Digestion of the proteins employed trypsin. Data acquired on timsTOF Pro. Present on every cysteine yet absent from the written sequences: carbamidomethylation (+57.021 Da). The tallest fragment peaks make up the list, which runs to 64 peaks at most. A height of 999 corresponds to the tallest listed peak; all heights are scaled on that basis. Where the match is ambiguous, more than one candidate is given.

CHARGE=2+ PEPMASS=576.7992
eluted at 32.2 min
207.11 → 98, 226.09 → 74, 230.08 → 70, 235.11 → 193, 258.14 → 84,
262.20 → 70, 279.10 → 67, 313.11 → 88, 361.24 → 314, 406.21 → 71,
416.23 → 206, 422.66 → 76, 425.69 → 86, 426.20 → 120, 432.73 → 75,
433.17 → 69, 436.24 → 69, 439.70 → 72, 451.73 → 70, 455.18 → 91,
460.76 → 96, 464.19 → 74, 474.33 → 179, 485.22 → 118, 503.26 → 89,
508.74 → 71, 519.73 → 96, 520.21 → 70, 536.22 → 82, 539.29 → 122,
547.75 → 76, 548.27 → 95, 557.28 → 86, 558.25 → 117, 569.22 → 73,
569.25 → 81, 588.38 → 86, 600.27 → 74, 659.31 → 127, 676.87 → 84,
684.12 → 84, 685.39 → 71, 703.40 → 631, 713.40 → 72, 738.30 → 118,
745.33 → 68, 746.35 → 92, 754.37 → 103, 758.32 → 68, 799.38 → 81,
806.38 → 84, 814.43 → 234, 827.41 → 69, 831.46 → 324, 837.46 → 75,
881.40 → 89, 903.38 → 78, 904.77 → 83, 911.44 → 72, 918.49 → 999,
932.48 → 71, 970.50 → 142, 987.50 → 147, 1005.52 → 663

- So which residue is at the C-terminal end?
  Residue: lysine (K).

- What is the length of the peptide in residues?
  Number of residues: 10.

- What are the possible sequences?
  FSSQDNLTLK - 99%

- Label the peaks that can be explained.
  207.11	a2
235.11	b2
361.24	y3
416.23	y7++
433.17	b4-NH3
474.33	y4
503.26	y9++
685.39	y6-H2O
703.40	y6
814.43	y7-NH3
831.46	y7
918.49	y8
987.50	y9-H2O
1005.52	y9

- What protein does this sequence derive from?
  Uncharacterized protein (XAT740_LOCUS6171, A0A813WX76, Adineta ricciae), residues 416 to 425; the same sequence is also encoded elsewhere (other genes: 8).

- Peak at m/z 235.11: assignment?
  m/z 235.11 is assigned as b2, that is, the first 2 residues (FS), charge 1+.

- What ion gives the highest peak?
  At m/z 918.49 the ion is y8, which denotes the last 8 residues (SQDNLTLK), charge 1+.